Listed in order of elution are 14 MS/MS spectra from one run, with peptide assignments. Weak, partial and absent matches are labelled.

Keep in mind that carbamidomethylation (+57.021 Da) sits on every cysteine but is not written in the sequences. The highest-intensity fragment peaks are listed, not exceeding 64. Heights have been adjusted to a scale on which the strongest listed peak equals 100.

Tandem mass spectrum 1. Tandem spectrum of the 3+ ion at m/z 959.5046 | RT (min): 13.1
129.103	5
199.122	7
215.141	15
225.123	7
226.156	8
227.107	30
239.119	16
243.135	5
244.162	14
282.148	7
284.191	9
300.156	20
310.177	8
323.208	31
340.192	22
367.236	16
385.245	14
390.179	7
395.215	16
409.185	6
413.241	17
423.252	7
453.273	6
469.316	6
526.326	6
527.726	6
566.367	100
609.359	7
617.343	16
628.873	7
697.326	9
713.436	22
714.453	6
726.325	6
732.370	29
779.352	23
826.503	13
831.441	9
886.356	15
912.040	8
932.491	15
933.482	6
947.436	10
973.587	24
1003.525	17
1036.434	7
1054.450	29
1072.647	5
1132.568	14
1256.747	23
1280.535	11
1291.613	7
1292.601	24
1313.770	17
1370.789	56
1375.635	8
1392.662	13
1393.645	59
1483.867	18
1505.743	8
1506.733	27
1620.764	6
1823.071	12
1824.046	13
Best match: unassigned

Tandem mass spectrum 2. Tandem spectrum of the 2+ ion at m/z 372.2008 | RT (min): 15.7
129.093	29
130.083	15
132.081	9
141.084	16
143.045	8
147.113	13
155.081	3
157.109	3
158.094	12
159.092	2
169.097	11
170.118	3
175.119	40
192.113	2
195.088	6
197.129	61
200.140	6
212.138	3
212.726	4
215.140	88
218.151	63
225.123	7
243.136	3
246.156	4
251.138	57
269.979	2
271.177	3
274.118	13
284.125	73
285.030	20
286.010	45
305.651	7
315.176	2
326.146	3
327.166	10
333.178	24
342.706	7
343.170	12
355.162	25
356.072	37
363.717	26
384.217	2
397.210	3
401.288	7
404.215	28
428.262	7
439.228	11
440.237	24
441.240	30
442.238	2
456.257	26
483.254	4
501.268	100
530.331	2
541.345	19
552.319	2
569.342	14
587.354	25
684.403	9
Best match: ELPADAK
Probability: 90%
Identified fragments:
129.093	29	unassigned
130.083	15	unassigned
132.081	9	unassigned
141.084	16	unassigned
143.045	8	unassigned
147.113	13	y1
155.081	3	unassigned
157.109	3	unassigned
158.094	12	unassigned
159.092	2	unassigned
169.097	11	unassigned
170.118	3	unassigned
175.119	40	unassigned
192.113	2	unassigned
195.088	6	unassigned
197.129	61	unassigned
200.140	6	y2-H2O
212.138	3	unassigned
212.726	4	unassigned
215.140	88	a2
218.151	63	y2
225.123	7	b2-H2O
243.136	3	b2
246.156	4	unassigned
251.138	57	y5++
269.979	2	unassigned
271.177	3	unassigned
274.118	13	unassigned
284.125	73	int. PAD
285.030	20	unassigned
286.010	45	unassigned
305.651	7	unassigned
315.176	2	unassigned
326.146	3	unassigned
327.166	10	unassigned
333.178	24	y3
342.706	7	unassigned
343.170	12	unassigned
355.162	25	int. PADA
356.072	37	unassigned
363.717	26	unassigned
384.217	2	unassigned
397.210	3	int. LPAD
401.288	7	unassigned
404.215	28	y4
428.262	7	unassigned
439.228	11	unassigned
440.237	24	unassigned
441.240	30	unassigned
442.238	2	unassigned
456.257	26	unassigned
483.254	4	y5-H2O
501.268	100	y5
530.331	2	unassigned
541.345	19	unassigned
552.319	2	unassigned
569.342	14	unassigned
587.354	25	unassigned
684.403	9	unassigned

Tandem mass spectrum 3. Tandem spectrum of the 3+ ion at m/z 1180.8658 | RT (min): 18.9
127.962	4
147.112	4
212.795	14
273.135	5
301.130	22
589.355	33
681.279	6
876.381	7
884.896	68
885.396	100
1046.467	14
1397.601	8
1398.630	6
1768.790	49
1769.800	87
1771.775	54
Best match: none found

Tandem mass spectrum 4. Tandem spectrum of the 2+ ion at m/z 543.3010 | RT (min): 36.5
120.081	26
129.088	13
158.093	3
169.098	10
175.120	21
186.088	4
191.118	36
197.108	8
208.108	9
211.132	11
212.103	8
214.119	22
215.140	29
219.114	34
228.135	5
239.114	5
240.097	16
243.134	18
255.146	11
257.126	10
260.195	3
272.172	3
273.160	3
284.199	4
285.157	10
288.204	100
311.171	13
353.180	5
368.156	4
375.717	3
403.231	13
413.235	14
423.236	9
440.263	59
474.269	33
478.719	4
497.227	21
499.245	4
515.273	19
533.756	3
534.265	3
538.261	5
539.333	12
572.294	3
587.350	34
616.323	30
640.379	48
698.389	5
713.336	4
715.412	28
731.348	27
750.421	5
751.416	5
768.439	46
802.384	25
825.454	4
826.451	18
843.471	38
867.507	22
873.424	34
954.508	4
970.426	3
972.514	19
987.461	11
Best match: no confident match
Part of the spectrum fits: VNAADTPWGR [z=2] - 175.120 y1; 214.119 b2; 285.157 b3; 515.273 y4; 616.323 y5; 731.348 y6; 802.384 y7; 873.424 y8; 987.461 y9

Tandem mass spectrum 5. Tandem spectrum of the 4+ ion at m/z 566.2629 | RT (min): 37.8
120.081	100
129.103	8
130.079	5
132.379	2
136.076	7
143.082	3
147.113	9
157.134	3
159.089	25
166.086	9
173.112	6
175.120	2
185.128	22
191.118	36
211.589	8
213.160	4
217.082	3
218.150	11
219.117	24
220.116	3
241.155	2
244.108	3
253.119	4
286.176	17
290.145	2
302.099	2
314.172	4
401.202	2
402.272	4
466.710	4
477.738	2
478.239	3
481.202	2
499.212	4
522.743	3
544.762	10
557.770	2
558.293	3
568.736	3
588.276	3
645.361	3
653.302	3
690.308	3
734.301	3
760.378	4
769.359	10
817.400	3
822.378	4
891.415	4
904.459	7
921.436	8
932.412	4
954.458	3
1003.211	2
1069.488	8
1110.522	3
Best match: no confident match

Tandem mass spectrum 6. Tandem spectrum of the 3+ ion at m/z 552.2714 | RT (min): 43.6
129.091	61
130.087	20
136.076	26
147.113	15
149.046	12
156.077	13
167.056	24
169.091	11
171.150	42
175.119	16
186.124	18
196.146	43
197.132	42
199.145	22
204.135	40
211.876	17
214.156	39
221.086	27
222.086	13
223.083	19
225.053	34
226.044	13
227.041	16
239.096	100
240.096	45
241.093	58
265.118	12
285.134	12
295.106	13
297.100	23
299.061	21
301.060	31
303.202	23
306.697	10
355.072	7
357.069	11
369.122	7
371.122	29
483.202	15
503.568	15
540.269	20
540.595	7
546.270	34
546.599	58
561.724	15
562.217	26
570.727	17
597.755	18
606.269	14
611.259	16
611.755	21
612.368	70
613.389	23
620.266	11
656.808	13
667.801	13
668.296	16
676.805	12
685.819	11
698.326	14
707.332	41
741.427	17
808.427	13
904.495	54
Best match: no peptide assigned

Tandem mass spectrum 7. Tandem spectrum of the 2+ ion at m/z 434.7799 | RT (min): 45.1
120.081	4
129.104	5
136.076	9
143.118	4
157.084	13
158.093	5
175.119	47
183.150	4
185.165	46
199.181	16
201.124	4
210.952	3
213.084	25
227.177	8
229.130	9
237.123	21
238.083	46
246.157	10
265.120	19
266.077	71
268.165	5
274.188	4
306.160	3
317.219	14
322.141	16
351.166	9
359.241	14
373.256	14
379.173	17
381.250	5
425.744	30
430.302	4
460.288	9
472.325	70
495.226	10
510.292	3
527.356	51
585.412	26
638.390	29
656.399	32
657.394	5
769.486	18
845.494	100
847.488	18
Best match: VLEPLGIK
Probability: 95%
Identified fragments:
120.081	4	unassigned
129.104	5	y1-H2O
136.076	9	unassigned
143.118	4	unassigned
157.084	13	unassigned
158.093	5	unassigned
175.119	47	unassigned
183.150	4	unassigned
185.165	46	a2
199.181	16	unassigned
201.124	4	unassigned
210.952	3	unassigned
213.084	25	unassigned
227.177	8	unassigned
229.130	9	unassigned
237.123	21	unassigned
238.083	46	unassigned
246.157	10	unassigned
265.120	19	unassigned
266.077	71	unassigned
268.165	5	int. PLG
274.188	4	unassigned
306.160	3	unassigned
317.219	14	y3
322.141	16	unassigned
351.166	9	unassigned
359.241	14	unassigned
373.256	14	unassigned
379.173	17	unassigned
381.250	5	int. PLGI
425.744	30	unassigned
430.302	4	y4
460.288	9	unassigned
472.325	70	unassigned
495.226	10	unassigned
510.292	3	unassigned
527.356	51	y5
585.412	26	unassigned
638.390	29	y6-H2O
656.399	32	y6
657.394	5	unassigned
769.486	18	y7
845.494	100	unassigned
847.488	18	unassigned

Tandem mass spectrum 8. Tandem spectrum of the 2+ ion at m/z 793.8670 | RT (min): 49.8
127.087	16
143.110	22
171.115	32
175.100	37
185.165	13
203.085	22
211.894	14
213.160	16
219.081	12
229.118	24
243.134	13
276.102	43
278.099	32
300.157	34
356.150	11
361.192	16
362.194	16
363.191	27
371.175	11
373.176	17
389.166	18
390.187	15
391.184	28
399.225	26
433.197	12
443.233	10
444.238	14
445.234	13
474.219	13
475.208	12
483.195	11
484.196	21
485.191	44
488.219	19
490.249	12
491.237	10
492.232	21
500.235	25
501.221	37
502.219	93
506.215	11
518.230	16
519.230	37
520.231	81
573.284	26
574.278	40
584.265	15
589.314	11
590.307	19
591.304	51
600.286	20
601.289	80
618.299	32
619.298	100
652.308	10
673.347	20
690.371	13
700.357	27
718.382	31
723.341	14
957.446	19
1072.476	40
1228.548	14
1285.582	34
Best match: AMVGGVDYAASQFDR
Probability: 85%
Identified fragments:
127.087	16	unassigned
143.110	22	unassigned
171.115	32	unassigned
175.100	37	unassigned
185.165	13	unassigned
203.085	22	b2
211.894	14	unassigned
213.160	16	unassigned
219.081	12	unassigned
229.118	24	unassigned
243.134	13	unassigned
276.102	43	unassigned
278.099	32	unassigned
300.157	34	unassigned
356.150	11	unassigned
361.192	16	unassigned
362.194	16	unassigned
363.191	27	unassigned
371.175	11	unassigned
373.176	17	unassigned
389.166	18	unassigned
390.187	15	unassigned
391.184	28	unassigned
399.225	26	unassigned
433.197	12	unassigned
443.233	10	unassigned
444.238	14	unassigned
445.234	13	unassigned
474.219	13	unassigned
475.208	12	unassigned
483.195	11	unassigned
484.196	21	unassigned
485.191	44	unassigned
488.219	19	unassigned
490.249	12	unassigned
491.237	10	unassigned
492.232	21	unassigned
500.235	25	unassigned
501.221	37	unassigned
502.219	93	unassigned
506.215	11	unassigned
518.230	16	unassigned
519.230	37	unassigned
520.231	81	unassigned
573.284	26	unassigned
574.278	40	unassigned
584.265	15	unassigned
589.314	11	unassigned
590.307	19	unassigned
591.304	51	unassigned
600.286	20	unassigned
601.289	80	unassigned
618.299	32	unassigned
619.298	100	unassigned
652.308	10	y5
673.347	20	unassigned
690.371	13	unassigned
700.357	27	unassigned
718.382	31	unassigned
723.341	14	y6
957.446	19	y8
1072.476	40	y9
1228.548	14	y11
1285.582	34	y12

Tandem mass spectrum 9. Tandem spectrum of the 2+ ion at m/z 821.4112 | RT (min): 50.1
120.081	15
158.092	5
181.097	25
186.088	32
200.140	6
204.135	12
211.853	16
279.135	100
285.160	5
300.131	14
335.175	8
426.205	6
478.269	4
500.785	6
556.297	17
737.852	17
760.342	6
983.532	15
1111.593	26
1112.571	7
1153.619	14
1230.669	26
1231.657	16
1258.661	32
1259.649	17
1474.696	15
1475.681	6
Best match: unidentified

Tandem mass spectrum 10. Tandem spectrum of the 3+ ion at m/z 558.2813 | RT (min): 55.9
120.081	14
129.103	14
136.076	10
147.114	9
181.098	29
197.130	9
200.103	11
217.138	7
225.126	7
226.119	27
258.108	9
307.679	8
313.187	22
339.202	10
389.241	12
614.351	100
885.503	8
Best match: unassigned

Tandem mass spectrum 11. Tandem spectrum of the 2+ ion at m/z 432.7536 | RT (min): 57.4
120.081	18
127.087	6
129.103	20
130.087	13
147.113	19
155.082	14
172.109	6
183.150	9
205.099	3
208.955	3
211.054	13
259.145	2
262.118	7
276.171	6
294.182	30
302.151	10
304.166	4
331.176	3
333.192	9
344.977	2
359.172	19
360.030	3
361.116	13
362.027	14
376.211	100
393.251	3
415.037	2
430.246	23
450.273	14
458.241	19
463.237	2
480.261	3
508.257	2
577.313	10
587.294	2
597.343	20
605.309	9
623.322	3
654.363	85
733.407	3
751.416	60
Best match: LMNVFLK
Probability: 40%
Identified fragments:
120.081	18	immonium F
127.087	6	unassigned
129.103	20	y1-H2O
130.087	13	y1-NH3
147.113	19	y1
155.082	14	unassigned
172.109	6	unassigned
183.150	9	unassigned
205.099	3	unassigned
208.955	3	unassigned
211.054	13	unassigned
259.145	2	unassigned
262.118	7	unassigned
276.171	6	unassigned
294.182	30	unassigned
302.151	10	unassigned
304.166	4	unassigned
331.176	3	a3
333.192	9	unassigned
344.977	2	unassigned
359.172	19	b3
360.030	3	unassigned
361.116	13	unassigned
362.027	14	unassigned
376.211	100	y6++
393.251	3	unassigned
415.037	2	unassigned
430.246	23	a4
450.273	14	unassigned
458.241	19	b4
463.237	2	unassigned
480.261	3	unassigned
508.257	2	unassigned
577.313	10	a5
587.294	2	b5-H2O
597.343	20	unassigned
605.309	9	b5
623.322	3	unassigned
654.363	85	unassigned
733.407	3	unassigned
751.416	60	y6

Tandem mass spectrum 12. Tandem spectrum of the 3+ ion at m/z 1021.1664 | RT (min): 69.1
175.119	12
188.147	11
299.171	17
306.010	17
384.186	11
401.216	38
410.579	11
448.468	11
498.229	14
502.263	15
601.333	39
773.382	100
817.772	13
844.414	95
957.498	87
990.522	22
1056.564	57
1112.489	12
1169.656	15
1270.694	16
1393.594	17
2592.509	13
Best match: no confident match

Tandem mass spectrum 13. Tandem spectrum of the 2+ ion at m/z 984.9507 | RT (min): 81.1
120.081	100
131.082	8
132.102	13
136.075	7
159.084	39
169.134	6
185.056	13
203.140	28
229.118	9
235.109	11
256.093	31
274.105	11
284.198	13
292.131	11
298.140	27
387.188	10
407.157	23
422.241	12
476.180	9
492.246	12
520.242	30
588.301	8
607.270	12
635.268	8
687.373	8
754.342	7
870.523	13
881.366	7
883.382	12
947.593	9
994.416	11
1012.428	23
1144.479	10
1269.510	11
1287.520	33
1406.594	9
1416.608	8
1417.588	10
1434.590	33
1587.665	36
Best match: unidentified

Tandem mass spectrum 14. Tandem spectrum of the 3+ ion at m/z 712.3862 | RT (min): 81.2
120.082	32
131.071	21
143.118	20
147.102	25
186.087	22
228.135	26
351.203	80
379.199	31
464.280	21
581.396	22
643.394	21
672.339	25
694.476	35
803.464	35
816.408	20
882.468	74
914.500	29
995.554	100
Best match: unidentified

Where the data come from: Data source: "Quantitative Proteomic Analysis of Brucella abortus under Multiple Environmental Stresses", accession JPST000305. Organism(s): Brucella abortus. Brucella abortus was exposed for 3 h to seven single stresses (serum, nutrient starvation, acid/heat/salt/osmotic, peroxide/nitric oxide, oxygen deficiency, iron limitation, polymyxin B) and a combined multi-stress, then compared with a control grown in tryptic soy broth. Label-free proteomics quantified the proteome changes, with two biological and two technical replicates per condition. Sample details: strain: 104-M; material: cells. The protease used was trypsin. What were the spectra measured on? Q Exactive.